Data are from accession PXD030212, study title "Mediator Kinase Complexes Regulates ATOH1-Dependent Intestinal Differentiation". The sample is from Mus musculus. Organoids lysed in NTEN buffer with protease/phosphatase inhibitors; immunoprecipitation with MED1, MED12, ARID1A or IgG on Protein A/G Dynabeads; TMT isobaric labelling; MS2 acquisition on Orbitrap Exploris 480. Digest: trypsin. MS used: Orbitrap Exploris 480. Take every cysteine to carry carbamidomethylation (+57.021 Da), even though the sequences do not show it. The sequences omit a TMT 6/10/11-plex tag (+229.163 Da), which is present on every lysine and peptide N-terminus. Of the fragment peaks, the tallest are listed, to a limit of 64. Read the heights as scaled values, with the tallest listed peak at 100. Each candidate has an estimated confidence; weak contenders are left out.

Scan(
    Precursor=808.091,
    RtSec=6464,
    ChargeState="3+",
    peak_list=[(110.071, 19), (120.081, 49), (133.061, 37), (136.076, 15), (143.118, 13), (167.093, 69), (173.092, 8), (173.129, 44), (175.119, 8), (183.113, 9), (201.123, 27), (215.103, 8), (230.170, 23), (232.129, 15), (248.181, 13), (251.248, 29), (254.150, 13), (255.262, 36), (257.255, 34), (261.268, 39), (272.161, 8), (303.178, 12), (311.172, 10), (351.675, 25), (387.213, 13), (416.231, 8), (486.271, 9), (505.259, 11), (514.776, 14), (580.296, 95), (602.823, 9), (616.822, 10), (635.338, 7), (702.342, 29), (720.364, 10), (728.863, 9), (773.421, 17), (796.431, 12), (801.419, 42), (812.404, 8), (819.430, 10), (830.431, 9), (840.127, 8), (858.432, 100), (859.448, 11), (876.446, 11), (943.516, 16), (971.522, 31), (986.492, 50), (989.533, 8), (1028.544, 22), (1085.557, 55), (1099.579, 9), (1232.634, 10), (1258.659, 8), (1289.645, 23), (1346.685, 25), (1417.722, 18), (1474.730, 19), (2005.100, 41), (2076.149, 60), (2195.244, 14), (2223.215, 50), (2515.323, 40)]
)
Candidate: GSMGTGVGLGGFGGAGVGGITAVTVN
Chance of being right: 0.90
Modified residues: only the fixed ones
Bond coverage: 7 of 25
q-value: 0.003
Taxon: Mus musculus
Peptide ends: one end was not made by the enzyme
Residues whose order the peaks leave open: G1-M3, G4-G6, G10-T24
Assigned peaks:
  133.061 y1
  232.129 y2
  505.259 b3
  720.364 b6
  819.430 b7
  876.446 b8
  989.533 b9
  215.103 y2-17
  702.342 b6-18
  801.419 b7-18
  858.432 b8-18
  971.522 b9-18
  1028.544 b10-18
  1085.557 b11-18
  1232.634 b12-18
  1289.645 b13-18
  1346.685 b14-18
  1417.722 b15-18
  1474.730 b16-18
  254.150 int. GIT-18
  272.161 int. GIT
  120.081 imm F
  230.170 intact tag